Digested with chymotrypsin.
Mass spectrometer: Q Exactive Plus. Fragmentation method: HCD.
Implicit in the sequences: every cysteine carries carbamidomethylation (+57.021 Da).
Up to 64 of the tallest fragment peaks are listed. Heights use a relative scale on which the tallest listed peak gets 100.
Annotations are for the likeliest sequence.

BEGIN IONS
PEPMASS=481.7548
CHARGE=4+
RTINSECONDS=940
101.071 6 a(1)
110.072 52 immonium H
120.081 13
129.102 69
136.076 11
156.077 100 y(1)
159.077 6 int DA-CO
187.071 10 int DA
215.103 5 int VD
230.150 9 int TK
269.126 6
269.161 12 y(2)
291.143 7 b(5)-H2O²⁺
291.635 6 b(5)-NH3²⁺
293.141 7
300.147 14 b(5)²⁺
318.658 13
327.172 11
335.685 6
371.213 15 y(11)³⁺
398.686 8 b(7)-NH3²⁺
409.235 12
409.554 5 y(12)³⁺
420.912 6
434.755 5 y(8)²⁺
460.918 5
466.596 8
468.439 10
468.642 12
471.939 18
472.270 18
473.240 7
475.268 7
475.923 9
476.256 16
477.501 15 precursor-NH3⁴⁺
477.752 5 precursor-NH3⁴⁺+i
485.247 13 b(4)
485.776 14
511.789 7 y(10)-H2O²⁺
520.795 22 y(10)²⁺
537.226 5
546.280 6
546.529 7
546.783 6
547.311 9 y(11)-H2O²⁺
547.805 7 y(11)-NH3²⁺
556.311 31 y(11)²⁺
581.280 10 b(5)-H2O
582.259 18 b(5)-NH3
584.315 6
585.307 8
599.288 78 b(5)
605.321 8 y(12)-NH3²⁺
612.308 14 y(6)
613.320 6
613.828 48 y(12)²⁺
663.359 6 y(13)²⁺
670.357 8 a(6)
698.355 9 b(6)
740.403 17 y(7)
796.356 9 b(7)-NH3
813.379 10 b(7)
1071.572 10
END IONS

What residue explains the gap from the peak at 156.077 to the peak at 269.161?
With a residue mass of 113.084, leucine or isoleucine (L/I) matches the gap of 113.084.

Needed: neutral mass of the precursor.
The m/z less the proton mass (1.00728), all multiplied by 4, is 1922.990 Da.

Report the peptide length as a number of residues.
Residues: 18.

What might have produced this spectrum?
QREANVDAATKKGNTALH [very strong]

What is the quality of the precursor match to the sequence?
The error is -1.1 ppm relative to the theoretical m/z of 481.7553.

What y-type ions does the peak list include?
y1, y2, y6, y7, y8, y10, y11, y12 and y13.

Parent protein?
Ankyrin-3 (ANK3, Q12955), residues 95 to 112.

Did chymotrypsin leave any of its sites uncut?
1 (after L17).